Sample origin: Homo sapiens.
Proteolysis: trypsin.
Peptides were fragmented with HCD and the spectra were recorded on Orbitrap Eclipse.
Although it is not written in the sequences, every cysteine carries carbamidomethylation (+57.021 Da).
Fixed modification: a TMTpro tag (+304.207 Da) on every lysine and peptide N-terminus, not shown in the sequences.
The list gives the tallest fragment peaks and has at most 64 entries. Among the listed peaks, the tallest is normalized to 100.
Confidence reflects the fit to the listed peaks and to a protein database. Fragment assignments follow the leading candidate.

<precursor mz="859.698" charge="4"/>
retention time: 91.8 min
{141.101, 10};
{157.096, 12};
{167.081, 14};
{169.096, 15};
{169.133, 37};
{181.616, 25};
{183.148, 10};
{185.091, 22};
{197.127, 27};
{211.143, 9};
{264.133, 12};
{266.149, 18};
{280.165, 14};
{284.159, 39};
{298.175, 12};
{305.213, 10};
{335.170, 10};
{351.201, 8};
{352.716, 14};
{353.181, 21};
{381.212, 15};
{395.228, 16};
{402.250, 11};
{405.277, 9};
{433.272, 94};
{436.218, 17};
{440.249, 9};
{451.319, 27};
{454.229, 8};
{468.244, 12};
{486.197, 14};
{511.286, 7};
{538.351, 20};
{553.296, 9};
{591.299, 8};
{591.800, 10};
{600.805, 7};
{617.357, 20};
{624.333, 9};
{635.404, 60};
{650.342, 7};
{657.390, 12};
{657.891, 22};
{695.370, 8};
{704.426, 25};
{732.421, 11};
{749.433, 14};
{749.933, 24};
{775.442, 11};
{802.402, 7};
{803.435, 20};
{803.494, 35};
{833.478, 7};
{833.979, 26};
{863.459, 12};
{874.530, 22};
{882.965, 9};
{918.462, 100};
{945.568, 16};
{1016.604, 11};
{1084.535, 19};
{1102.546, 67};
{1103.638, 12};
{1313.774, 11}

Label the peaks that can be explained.
451.319 -> y1 | 538.351 -> y2 | 635.404 -> y3 | 802.402 -> y4 | 433.272 -> b1 | 617.357 -> b3 | 803.435 -> b4 | 918.462 -> b5 | 1102.546 -> b7 | 704.426 -> y4-H3PO4 | 352.716 -> y4-H3PO4++ | 803.494 -> y5-H3PO4 | 402.250 -> y5-H3PO4++ | 874.530 -> y6-H3PO4 | 945.568 -> y7-H3PO4 | 1016.604 -> y8-H3PO4 | 1103.638 -> y9-H3PO4 | 1313.774 -> y11-H3PO4 | 657.390 -> y11-H3PO4++ | 749.433 -> y13-H3PO4++ | 833.478 -> y15-H3PO4++ | 1084.535 -> b7-H2O | 405.277 -> a1 | 775.442 -> a4 | 141.101 -> int(PA-CO) | 157.096 -> int(PS-CO) | 167.081 -> int(PS-H2O) | 169.096 -> int(PA) | 169.133 -> int(PV-CO) | 183.148 -> int(PL-CO) | 185.091 -> int(PS) | 197.127 -> int(PV) | 211.143 -> int(PL) | 266.149 -> int(PAP) | 280.165 -> int(TVP-H2O) | 284.159 -> int(SPV) | 298.175 -> int(TVP) | 353.181 -> int(PAPS) | 381.212 -> int(PSPV) | 395.228 -> int(PSPL) | 440.249 -> int(PLSAA) | 468.244 -> int(PSPVS) | 486.197 -> int(PSWD) | 511.286 -> int(PLSAAA) | 553.296 -> int(PSPLSA) | 305.213 -> intact tag | 749.933 -> y13-H3PO4++ 13C

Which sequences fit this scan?
QPSWDPSPVSSTVPAPSPLSAAAVS(+79.97)PSK (confidence 99%)

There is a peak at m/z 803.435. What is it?
m/z 803.435 = b4; the first 4 residues (QPSW), charge 1+.

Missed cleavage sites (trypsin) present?
Missed cleavages: none.

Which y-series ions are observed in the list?
y1, y2, y3 and y4.